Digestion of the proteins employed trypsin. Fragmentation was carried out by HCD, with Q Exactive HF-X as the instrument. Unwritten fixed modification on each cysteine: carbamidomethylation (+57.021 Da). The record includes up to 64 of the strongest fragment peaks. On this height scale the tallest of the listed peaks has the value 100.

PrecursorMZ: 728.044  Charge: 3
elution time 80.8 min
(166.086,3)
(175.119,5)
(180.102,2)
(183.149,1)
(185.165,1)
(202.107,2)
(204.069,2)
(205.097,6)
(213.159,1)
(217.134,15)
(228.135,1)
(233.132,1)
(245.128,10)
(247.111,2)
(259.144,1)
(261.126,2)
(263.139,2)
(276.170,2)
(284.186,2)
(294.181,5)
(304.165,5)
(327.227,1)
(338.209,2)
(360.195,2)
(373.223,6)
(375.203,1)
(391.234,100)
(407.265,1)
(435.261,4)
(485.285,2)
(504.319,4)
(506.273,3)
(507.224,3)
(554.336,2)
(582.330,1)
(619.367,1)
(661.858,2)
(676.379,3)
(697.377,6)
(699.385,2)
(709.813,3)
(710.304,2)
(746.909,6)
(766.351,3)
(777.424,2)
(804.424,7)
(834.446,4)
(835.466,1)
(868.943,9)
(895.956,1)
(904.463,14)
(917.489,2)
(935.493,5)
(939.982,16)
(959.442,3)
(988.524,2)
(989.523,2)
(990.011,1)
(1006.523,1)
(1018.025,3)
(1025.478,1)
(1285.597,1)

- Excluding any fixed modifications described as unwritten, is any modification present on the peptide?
  Nope.

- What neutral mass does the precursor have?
  With 1.00728 as the proton mass, (m/z − 1.00728) × 3 = 2181.110 Da.

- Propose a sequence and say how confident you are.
  #1 FGVAAEDVATTAYEIVRVDR, almost certain

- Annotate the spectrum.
  y_1 175.119
b_2 205.097
int GVA 228.135
a_3 276.170
b_3 304.165
b_4 375.203
y_11^2 661.858
y_12^2 697.377
y_13^2 746.909
y_14^2 804.424
y_15^2 868.943
y_16-17^2 895.956
y_16^2 904.463
y_17^2 939.982
y_18^2 989.523
y_19^2 1018.025